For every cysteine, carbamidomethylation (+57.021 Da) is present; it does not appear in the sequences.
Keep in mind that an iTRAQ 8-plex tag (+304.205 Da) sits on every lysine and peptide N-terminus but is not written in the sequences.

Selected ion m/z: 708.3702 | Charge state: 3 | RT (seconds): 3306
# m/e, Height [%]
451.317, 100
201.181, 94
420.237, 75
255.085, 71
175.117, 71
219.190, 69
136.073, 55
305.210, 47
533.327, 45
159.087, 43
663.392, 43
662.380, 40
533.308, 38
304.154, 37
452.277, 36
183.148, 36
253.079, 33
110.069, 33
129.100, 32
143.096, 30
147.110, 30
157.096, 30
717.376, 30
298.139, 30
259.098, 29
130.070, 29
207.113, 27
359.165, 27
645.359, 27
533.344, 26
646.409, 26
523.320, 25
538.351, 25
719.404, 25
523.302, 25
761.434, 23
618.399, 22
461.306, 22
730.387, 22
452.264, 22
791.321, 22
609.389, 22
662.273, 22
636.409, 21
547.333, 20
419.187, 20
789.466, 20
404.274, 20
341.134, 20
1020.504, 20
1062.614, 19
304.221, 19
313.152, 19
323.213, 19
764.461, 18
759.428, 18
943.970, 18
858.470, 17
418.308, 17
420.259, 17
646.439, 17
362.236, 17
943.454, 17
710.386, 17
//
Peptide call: DLIN(deam)N(deam)GGLDELVFELR - 30%; or DLIN(deam)NGGLDELVFELR isolated at M+1 - 10%
The 1 Da shift has two readings: isotope or deamidation.
Neutral mass: 2122.089 Da
Fragment ions, taking the likeliest candidate: 175.12 (y1), 663.39 (y5), 420.24 (b1), 533.33 (b2), 646.41 (b3), 761.43 (b4), 645.36 (y5-H2O), 759.43 (y6-NH3)

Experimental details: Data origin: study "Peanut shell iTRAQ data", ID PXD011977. Organism of origin: Arachis hypogaea. Sample details: run type: fraction series; material: shell; extract: high-pH reversed-phase peptide fraction; itraq channels: mixed treatment conditions. Protein cleavage by trypsin. MS/MS acquired on TripleTOF 5600.